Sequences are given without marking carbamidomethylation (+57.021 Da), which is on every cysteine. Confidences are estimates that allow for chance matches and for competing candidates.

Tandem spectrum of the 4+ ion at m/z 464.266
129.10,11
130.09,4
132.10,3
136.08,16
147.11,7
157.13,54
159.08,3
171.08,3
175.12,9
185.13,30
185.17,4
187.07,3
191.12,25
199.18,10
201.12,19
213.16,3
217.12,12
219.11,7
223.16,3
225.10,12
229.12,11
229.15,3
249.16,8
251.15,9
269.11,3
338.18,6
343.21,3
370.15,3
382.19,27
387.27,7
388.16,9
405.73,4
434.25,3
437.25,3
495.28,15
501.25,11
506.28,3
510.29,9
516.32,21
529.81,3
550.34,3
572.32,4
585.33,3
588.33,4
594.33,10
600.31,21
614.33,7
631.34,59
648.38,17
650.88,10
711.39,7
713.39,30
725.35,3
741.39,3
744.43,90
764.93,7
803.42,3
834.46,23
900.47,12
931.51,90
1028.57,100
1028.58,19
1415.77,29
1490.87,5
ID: IYSHLVIPPWTRPFK, very high
Mods: none
Explained intensity: 37%
Precursor neutral mass: 1853.035 Da
Residues whose order the peaks leave open: I1-S3, T11-F14
Annotation:
mz,ion
129.10,y1-18
130.09,y1-17
136.08,imm Y
147.11,y1
249.16,a2
338.18,internal SHL
370.15,internal YSH-18
388.16,internal YSH
437.25,internal SHLV
501.25,b4
506.28,y8-17^2
614.33,b5
648.38,y5
713.39,b6
834.46,y6
931.51,y7
1028.57,y8
1490.87,y12

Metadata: Material from Nematostella vectensis was analysed. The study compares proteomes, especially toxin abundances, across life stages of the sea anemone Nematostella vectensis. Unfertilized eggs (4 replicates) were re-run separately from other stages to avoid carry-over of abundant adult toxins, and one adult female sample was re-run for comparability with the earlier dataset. Digest: trypsin. Instrument for these spectra: Q Exactive. Fragments with a clear isotope pattern were recalculated as singly charged ions.